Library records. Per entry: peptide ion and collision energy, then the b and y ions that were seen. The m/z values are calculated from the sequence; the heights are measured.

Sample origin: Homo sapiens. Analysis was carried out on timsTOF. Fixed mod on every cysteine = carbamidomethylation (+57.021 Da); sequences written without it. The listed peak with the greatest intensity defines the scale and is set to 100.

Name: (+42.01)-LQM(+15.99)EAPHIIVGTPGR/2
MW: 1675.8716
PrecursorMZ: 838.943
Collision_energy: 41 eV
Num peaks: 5
487.262 100 y(5)
586.331 78 y(6)
699.415 45 y(7)
812.499 73 y(8)
1046.611 60 y(10)

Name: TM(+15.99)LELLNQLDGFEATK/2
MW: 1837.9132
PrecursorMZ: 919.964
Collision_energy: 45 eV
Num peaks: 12
362.174 87 b(3)
448.240 32 y(4)
491.217 63 b(4)
604.301 47 b(5)
652.330 49 y(6)
767.357 30 y(7)
880.441 21 y(8)
959.487 40 b(8)
1122.543 33 y(10)
1235.627 100 y(11)
1348.711 6 y(12)
1477.753 7 y(13)

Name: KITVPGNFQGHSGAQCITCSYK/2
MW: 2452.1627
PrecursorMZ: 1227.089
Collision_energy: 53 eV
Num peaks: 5
442.302 88 b(4)
857.488 100 b(8)
931.401 74 y(7)
985.547 84 b(9)
1274.550 56 y(11)

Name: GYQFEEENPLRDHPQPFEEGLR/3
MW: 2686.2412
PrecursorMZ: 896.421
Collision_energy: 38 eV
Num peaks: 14
474.267 46 y(4)
536.775 95 y(9)²⁺
750.378 27 y(6)
754.304 67 b(6)
797.410 90 y(13)²⁺
808.360 70 b(13)²⁺
847.431 57 y(7)
883.347 49 b(7)
902.958 79 y(15)²⁺
920.916 100 b(15)²⁺
1072.542 33 y(9)
1096.522 65 y(18)²⁺
1170.056 80 y(19)²⁺
1615.714 38 b(13)

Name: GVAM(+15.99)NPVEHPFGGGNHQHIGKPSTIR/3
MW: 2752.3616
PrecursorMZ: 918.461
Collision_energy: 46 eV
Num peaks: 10
504.801 51 y(9)²⁺
573.336 100 y(5)
685.334 31 b(7)
758.452 17 y(7)
871.536 25 y(8)
901.974 35 y(17)²⁺
951.435 46 b(9)
1008.595 44 y(9)
1136.653 32 y(10)
1190.107 14 y(22)²⁺